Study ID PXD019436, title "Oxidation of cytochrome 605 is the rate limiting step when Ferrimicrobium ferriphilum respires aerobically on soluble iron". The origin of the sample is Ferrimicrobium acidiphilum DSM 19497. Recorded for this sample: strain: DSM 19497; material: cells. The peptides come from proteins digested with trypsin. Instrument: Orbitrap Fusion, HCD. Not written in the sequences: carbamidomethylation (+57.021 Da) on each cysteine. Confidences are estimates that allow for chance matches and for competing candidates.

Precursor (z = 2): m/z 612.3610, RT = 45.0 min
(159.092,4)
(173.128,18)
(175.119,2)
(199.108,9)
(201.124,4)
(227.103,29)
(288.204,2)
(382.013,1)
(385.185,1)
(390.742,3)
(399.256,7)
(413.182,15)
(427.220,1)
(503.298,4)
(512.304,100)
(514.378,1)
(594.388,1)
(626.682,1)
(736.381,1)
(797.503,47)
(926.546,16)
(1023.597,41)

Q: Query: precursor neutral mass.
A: Mass (neutral) 1222.707 Da, computed as (m/z − 1.00728) × 2.

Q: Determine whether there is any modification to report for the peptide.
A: None.

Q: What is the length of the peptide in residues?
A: Length: 10 residues.

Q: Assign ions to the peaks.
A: imm(W) = 159.092, a(2) = 173.128, y(1) = 175.119, int(PE-CO) = 199.108, b(2) = 201.124, int(PE) = 227.103, y(2) = 288.204, y(6)-NH3++ = 390.742, y(6)++ = 399.256, int(PEW) = 413.182, b(4) = 427.220, y(8)-H2O++ = 503.298, y(8)++ = 512.304, y(6) = 797.503, y(7) = 926.546, y(8) = 1023.597

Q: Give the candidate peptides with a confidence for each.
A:
* SLPEWPLILR - very strong

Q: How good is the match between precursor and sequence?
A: Expected m/z 612.3610; deviation 0.0 ppm.

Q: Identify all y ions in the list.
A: y1, y2, y6, y7 and y8.